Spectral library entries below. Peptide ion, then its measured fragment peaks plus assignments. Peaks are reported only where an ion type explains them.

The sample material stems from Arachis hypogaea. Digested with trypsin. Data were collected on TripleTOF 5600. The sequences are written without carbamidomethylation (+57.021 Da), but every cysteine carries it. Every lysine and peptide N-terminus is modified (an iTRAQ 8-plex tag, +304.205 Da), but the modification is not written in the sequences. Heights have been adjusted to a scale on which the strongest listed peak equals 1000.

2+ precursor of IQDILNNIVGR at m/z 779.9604
175.118:26 "y1"
232.139:20 "y2"
305.213:35 "whole tag"
390.297:28 "a1"
418.294:110 "b1"
546.343:26 "b2"
633.387:18 "a3"
655.353:13 "y6-NH3"
661.377:61 "b3"
672.366:19 "y6"
774.456:20 "b4"
785.476:23 "y7"
881.518:12 "y8-NH3"
887.544:17 "b5"
898.541:89 "y8"
1013.580:44 "y9"
1115.638:11 "b7"
1123.618:21 "y10-H2O"
1124.578:11 "y10-NH3"
1141.616:94 "y10"
1558.916:1000 "parent"
How sure: high

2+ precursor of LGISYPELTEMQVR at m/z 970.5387
175.117:39 "y1"
305.210:79 "whole tag"
390.305:21 "a1"
418.299:138 "b1"
475.318:97 "b2"
533.282:37 "y4"
560.399:32 "a3"
588.403:41 "b3"
657.407:28 "b4-H2O"
675.424:45 "b4"
763.384:33 "y6"
820.492:32 "b5-H2O"
876.451:21 "y7"
961.519:34 "parent-H2O²⁺"
1064.583:37 "b7"
1102.538:101 "y9"
1352.640:73 "y11"
1940.033:1000 "parent"
How sure: high

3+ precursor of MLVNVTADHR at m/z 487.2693
110.072:293 "H immonium"
158.095:158 "y1-NH3"
175.118:516 "y1"
294.167:195 "y2-H2O"
305.212:553 "whole tag"
312.175:952 "y2"
408.254:182 "a1"
427.203:135 "y3"
436.250:1000 "b1"
498.238:161 "y4"
549.333:613 "b2"
643.344:88 "b9²⁺"
698.359:156 "y6"
744.422:76 "b4-H2O"
How sure: high

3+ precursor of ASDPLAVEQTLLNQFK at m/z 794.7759
326.172:138 "internal DPL"
451.320:777 "y1"
463.284:110 "b2"
560.309:127 "b3-H2O"
578.305:1000 "b3"
598.378:306 "y2"
675.363:304 "b4"
709.412:117 "y3-NH3"
788.445:561 "b5"
823.467:166 "y4-NH3"
840.481:403 "y4"
859.487:803 "b6"
958.558:341 "b7"
1066.640:137 "y6"
1087.585:246 "b8"
1298.691:255 "b10-H2O"
How sure: high

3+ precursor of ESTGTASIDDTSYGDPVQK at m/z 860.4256
136.077:586 "Y immonium"
169.134:345 "internal PV-CO"
173.130:122 "internal SI-CO"
197.130:128 "internal PV"
201.125:158 "internal SI"
305.211:267 "whole tag"
332.112:102 "internal DDT"
336.121:112 "internal YGD"
434.256:456 "b1"
451.322:508 "y1"
503.270:115 "b2-H2O"
562.343:301 "y2-NH3"
579.384:363 "y2"
604.331:104 "b3-H2O"
622.328:145 "b3"
678.452:189 "y3"
752.415:110 "a5"
758.472:118 "y4-NH3"
775.496:1000 "y4"
780.396:347 "b5"
851.443:420 "b6"
920.462:117 "b7-H2O"
938.481:317 "b7"
947.542:396 "y6"
1051.568:169 "b8"
1166.593:225 "b9"
1281.594:197 "b10"
How sure: high